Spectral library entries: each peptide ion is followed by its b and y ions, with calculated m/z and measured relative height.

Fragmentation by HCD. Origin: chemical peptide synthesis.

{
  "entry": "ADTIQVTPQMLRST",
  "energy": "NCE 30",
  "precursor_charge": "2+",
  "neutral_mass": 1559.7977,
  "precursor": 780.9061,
  "mz": [120.066,187.071,288.119,363.199,401.203,416.721,467.245,476.283,529.262,580.808,607.323,628.330,729.378,735.382,832.435,933.482,954.489,1032.551,1085.530,1160.609,1273.693],
  "intensity": [0.01,0.07,0.54,0.12,0.14,0.06,0.03,0.08,0.12,0.02,0.07,0.08,0.06,0.04,1.00,0.88,0.01,0.58,0.08,0.57,0.03],
  "annotation": ["y1","b2","b3","y3","b4","y7²⁺","y8²⁺","y4","b5","y10²⁺","y5","b6","b7","y6","y7","y8","b9","y9","b10","y10","y11"]
}

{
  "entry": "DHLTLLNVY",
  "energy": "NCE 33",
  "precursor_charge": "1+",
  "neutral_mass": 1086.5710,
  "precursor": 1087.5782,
  "mz": [253.093,366.177,467.225,580.309,693.393,807.436,906.504],
  "intensity": [0.93,0.92,1.00,0.65,0.61,0.47,0.35],
  "annotation": ["b2","b3","b4","b5","b6","b7","b8"]
}

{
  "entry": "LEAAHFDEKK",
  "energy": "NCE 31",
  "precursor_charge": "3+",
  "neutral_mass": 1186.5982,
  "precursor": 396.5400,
  "mz": [147.113,243.134,275.208,314.171,402.206,404.250,437.725,473.243,519.277,537.764,666.346,803.405,874.442,945.479],
  "intensity": [0.90,0.34,0.59,0.03,1.00,0.39,0.38,0.63,0.34,0.47,0.94,0.37,0.19,0.02],
  "annotation": ["y1","b2","y2","b3","y6²⁺","y3","y7²⁺","y8²⁺","y4","y9²⁺","y5","y6","y7","y8"]
}

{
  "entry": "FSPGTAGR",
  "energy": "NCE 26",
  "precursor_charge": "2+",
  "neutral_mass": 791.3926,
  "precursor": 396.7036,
  "mz": [235.108,279.653,303.178,323.169,404.225,461.247,558.299,645.331],
  "intensity": [0.09,1.00,0.01,0.05,0.04,0.11,0.35,0.03],
  "annotation": ["b2","y6²⁺","y3","y7²⁺","y4","y5","y6","y7"]
}

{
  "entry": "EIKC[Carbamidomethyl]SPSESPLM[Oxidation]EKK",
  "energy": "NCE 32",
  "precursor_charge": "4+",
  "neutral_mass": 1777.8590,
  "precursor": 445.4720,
  "mz": [138.108,147.113,222.128,243.134,254.479,275.208,276.147,332.689,381.215,387.866,424.731,489.252,512.918,531.260,532.768,551.286,581.295,618.292,664.370,704.826,761.423,848.455,977.497,1064.529],
  "intensity": [0.03,0.33,0.03,0.20,0.06,0.44,0.02,0.04,1.00,0.29,0.58,0.08,0.03,0.06,0.28,0.51,0.28,0.12,0.26,0.03,0.64,0.36,0.06,0.12],
  "annotation": ["y2²⁺","y1","y5³⁺","b2","y6³⁺","y2","y4²⁺","y5²⁺","y6²⁺","y10³⁺","y7²⁺","y8²⁺","y13³⁺","b4","y9²⁺","y4","y10²⁺","b5","y5","y12²⁺","y6","y7","y8","y9"]
}

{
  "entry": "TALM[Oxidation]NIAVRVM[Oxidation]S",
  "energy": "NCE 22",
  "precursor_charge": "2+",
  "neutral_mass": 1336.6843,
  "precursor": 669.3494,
  "mz": [106.050,173.092,253.085,286.176,352.154,433.212,493.776,508.255,526.765,543.310,547.254,583.307,607.323,616.828,618.826,660.339,678.360,731.376,791.444,830.444,905.487,986.545,1052.523,1085.614,1165.607],
  "intensity": [0.03,0.13,0.22,0.15,0.17,0.19,0.03,0.66,0.16,0.11,0.09,0.61,0.31,0.49,0.05,0.59,1.00,0.09,0.13,0.22,0.28,0.12,0.17,0.13,0.05],
  "annotation": ["y1","b2","y2","b3","y3","b4","b9²⁺","y4","y9²⁺","b10²⁺","b5","y10²⁺","y5","b11²⁺","y11²⁺","b6","y6","b7","y7","b8","y8","b9","y9","b10","y10"]
}